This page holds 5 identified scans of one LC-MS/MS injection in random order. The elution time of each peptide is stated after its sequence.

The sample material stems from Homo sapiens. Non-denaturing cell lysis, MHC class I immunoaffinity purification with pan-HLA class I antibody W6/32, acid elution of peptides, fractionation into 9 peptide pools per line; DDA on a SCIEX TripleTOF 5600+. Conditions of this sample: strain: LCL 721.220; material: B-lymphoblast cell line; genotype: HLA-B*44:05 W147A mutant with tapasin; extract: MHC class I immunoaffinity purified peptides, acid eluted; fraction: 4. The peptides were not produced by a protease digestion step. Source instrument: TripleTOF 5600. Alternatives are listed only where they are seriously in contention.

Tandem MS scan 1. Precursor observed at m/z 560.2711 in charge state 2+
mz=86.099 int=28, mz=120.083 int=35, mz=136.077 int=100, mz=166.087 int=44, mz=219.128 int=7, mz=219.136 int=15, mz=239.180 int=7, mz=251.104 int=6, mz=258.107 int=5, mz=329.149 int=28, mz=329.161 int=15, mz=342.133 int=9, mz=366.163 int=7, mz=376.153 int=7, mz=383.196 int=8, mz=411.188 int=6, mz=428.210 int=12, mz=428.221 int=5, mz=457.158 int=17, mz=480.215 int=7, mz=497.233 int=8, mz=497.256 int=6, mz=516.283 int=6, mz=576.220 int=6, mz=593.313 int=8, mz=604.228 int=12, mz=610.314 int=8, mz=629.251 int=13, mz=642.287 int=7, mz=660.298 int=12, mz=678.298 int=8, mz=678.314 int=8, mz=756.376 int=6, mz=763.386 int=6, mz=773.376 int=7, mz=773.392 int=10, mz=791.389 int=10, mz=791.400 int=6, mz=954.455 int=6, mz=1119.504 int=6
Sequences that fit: {"QEGLYSLYF": 0.98}
Fragment annotation: Imm-Y at 136.077, y1 at 166.087, Imm-F at 120.083, Imm-L/I at 86.099, y2 at 329.149, b4 at 428.210, b6-H2O at 660.298, b7 at 791.389, b6 at 678.314, b7-H2O at 773.376, a7 at 763.386, internal YS at 251.104, b4-NH3 at 411.188, b8 at 954.455, b2 at 258.107
Recorded at 69.1 min

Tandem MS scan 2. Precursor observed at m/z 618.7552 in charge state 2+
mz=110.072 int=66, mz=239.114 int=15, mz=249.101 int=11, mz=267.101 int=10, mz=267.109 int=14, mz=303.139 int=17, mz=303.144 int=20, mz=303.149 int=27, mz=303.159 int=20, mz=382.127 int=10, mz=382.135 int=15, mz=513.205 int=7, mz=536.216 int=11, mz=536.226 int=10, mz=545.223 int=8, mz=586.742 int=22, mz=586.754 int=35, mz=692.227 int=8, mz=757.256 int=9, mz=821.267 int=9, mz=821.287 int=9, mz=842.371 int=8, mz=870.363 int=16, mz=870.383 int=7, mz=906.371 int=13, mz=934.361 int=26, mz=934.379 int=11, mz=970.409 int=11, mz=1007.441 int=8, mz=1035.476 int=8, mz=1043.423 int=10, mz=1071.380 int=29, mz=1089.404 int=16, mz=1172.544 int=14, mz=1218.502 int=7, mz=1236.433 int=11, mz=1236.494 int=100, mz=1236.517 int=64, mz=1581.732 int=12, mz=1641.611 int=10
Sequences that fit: {"HEDYM[+15.9949]ELHF": 0.99}
Fragment annotation: p at 1236.494, Imm-H at 110.072, p-CH4SO++ at 586.754, b7 at 934.361, y2 at 303.144, b7-CH4SO at 870.363, a2 at 239.114, b3 at 382.135, b2 at 267.109, a7 at 906.371, y7 at 970.409, b2-H2O at 249.101, b8++ at 536.216, b6 at 821.287, b5 at 692.227
Recorded at 43.8 min

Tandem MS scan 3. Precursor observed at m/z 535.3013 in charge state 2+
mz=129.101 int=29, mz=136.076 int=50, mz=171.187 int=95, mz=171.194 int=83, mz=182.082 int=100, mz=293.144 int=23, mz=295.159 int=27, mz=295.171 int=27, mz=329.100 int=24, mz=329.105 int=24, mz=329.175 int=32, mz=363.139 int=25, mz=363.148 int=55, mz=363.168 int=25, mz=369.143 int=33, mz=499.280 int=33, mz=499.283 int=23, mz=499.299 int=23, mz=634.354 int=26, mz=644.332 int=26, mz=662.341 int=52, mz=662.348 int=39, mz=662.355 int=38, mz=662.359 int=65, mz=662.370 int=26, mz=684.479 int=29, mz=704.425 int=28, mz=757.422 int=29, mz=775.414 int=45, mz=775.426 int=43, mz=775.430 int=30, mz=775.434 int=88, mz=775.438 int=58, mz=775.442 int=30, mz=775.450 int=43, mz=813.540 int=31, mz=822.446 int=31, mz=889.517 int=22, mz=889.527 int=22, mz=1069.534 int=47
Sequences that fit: {"KEAGIYILY": 0.99}
Fragment annotation: y1 at 182.082, b7 at 775.434, Imm-Y at 136.076, b6 at 662.348, b3 at 329.175, b7-H2O at 757.422, y2 at 295.171, b6-H2O at 644.332, a6 at 634.354, b5 at 499.283
Recorded at 53.5 min

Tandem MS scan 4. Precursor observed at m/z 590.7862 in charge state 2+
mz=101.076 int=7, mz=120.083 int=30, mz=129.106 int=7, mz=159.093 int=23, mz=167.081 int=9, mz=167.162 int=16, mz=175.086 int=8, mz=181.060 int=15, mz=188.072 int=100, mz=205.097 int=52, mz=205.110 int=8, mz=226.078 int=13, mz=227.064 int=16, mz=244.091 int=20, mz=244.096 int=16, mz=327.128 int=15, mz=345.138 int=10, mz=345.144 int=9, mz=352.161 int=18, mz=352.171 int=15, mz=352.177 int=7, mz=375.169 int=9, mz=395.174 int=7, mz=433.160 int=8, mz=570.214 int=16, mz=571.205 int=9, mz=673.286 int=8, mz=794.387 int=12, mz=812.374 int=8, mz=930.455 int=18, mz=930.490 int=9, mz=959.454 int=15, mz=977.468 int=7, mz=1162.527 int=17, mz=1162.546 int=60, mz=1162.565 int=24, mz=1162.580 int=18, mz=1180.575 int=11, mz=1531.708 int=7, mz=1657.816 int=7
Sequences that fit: {"QDTQDKLFW": 0.99}
Fragment annotation: y1 at 205.097, Imm-F at 120.083, Imm-W at 159.093, b2 at 244.091, y2 at 352.161, b2-NH3 at 227.064, b5-H2O at 570.214, b3-H2O at 327.128, b8-NH3 at 959.454, b2-H2O at 226.078, p at 1180.575, b3 at 345.138, b5-NH3 at 571.205, b7-NH3 at 812.374
Recorded at 53.4 min

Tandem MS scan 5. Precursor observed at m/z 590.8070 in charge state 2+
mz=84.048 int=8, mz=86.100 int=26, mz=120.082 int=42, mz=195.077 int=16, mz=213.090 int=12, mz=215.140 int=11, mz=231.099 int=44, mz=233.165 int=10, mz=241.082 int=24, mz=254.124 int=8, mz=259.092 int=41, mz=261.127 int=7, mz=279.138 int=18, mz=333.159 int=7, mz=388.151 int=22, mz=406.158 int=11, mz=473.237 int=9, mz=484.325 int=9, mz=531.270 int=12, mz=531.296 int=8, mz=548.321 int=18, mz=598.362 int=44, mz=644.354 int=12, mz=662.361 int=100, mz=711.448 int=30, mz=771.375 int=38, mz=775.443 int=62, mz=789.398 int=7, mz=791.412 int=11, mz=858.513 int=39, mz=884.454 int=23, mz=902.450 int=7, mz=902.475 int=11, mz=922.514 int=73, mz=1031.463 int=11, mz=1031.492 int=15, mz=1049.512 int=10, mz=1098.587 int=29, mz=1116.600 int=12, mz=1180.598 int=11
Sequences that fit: {"EEFLNRLM[+15.9949]I": 0.99}
Fragment annotation: y5 at 662.361, y7 at 922.514, y6 at 775.443, y5-CH4SO at 598.362, a2 at 231.099, Imm-F at 120.082, b2 at 259.092, y7-CH4SO at 858.513, b6-H2O at 771.375, y6-CH4SO at 711.448, b2-H2O at 241.082, b7-H2O at 884.454, b3-H2O at 388.151, y4 at 548.321, y2 at 279.138, b8-H2O at 1031.492, internal NRLM[+15.9949] at 531.270, b7 at 902.475, p at 1180.598, b3 at 406.158, y2-CH4SO at 215.140, b8 at 1049.512, y4-CH4SO at 484.325, y4-NH3 at 531.296, y2-H2O at 261.127, b6 at 789.398
Recorded at 57.9 min